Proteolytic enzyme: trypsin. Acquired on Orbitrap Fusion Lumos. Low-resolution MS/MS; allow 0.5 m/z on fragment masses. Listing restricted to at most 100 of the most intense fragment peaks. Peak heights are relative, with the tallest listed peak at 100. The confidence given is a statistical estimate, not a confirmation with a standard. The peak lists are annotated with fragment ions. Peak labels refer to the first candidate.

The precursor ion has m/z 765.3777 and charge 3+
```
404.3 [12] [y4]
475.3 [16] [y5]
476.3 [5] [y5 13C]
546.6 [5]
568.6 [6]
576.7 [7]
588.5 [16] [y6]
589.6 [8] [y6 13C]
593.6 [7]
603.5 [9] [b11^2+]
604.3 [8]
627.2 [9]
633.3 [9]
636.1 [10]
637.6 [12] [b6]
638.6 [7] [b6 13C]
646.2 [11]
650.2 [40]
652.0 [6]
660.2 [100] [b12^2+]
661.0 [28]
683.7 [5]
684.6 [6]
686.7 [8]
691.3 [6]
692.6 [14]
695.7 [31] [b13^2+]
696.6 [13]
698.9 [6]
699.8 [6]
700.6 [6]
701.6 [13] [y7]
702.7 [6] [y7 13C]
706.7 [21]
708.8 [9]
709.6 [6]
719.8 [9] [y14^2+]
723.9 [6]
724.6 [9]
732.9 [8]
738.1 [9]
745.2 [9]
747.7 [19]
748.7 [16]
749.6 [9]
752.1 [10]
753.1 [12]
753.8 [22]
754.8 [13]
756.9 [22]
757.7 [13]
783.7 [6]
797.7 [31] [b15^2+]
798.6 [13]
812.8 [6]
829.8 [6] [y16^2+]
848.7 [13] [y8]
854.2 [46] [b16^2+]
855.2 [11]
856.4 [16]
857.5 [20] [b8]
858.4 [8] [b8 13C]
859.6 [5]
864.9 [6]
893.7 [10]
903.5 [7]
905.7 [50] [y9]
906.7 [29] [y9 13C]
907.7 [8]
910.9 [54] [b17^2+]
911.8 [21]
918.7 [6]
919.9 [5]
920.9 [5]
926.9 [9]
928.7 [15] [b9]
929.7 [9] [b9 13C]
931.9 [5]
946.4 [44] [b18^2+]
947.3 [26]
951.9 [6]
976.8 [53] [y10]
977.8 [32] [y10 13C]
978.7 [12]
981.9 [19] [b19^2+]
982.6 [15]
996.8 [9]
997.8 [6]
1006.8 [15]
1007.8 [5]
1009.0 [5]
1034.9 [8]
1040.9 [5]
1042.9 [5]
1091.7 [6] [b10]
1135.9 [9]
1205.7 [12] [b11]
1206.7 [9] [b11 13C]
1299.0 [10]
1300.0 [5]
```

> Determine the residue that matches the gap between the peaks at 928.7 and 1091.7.
With a residue mass of 163.1, tyrosine (Y) matches the gap of 163.0.

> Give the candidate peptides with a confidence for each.
  M(ox)GTM(ox)ALGYAYNIAGFLLAAGEK [very strong, 99%]

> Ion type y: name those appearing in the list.
y4, y5, y6, y7, y8, y9, y10, y14 and y16.

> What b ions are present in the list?
b6, b8, b9, b10, b11, b12, b13, b15, b16, b17, b18 and b19.